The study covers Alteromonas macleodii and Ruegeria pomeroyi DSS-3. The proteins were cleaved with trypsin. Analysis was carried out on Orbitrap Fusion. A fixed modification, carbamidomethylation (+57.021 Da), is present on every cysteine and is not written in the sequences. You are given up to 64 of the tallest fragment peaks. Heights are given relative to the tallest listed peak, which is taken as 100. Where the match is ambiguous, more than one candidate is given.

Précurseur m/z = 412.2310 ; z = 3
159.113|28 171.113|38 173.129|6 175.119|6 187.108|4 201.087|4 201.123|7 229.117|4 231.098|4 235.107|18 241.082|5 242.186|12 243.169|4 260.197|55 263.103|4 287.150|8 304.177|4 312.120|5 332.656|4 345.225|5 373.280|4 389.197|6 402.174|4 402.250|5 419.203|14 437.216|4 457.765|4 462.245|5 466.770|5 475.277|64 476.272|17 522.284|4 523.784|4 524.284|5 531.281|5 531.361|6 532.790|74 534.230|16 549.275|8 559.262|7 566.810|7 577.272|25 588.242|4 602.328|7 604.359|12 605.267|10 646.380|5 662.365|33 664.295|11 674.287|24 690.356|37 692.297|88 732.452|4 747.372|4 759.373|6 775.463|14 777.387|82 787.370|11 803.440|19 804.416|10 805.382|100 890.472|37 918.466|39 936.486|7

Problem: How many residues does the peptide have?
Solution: Residues: 11.

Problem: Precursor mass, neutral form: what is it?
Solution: 1233.671 Da, obtained as 3 × (m/z − 1.00728).

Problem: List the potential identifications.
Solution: GLDFRDASILK (99%)

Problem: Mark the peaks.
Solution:
b2	171.113
y2-H2O	242.186
y2-NH3	243.169
y2	260.197
y3	373.280
DFR internal	419.203
y8++	475.277
y9-H2O++	523.784
y9++	532.790
DFRD internal	534.230
y6	646.380

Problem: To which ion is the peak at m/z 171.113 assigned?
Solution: At m/z 171.113 the ion is b2, which denotes the first 2 residues (GL), charge 1+.

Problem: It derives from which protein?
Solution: Oligopeptide ABC transporter, periplasmic oligopeptide-binding protein (SPO0560, Q5LVY4, Ruegeria pomeroyi), residues 321 to 331.

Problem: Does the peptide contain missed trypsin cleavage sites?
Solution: 1, C-terminal to R5.

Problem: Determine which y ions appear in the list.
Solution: y2, y3, y6, y8 and y9.